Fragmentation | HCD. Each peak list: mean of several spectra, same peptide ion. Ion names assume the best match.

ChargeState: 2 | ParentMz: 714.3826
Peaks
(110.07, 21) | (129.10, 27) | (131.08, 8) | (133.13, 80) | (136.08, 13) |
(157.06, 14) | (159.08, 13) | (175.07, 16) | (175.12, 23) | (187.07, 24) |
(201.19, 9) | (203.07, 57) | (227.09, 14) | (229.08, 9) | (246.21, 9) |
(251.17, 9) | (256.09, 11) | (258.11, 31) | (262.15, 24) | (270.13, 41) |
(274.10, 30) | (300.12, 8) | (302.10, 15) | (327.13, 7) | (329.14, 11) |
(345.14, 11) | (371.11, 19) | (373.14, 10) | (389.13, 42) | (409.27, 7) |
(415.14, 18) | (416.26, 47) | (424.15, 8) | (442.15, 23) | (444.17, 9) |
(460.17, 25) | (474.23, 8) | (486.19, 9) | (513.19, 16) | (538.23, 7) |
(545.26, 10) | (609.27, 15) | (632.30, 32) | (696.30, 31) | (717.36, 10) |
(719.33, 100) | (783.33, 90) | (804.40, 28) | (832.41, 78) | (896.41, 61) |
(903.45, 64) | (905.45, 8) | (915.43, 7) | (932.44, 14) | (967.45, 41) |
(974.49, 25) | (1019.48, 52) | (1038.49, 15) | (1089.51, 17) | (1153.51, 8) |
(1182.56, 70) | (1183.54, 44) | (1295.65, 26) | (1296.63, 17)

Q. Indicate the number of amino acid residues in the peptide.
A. 12 amino acid residues.

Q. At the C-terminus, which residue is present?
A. It is arginine (R).

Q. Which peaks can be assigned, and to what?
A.
y(1) +R 175.12
y(4) +AGL 416.26
y(6) +WD 717.36
y(7) +S 804.40
y(8) +Q 932.44
y(9) +S 1019.48
y(10) +Y 1182.56
y(11) +L 1295.65
b(2) +K(+4)L 246.21
b(3) +Y 409.27
y(8)-NH3 915.43
imm(Y) 136.08
y(11)+i 1296.63

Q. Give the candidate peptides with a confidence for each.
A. {"K(+4)LYSQSWDAGLR": "firm"}

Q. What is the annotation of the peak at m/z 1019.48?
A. The peak at m/z 1019.48 is y(9): the last 9 residues (SQSWDAGLR), charge 1+.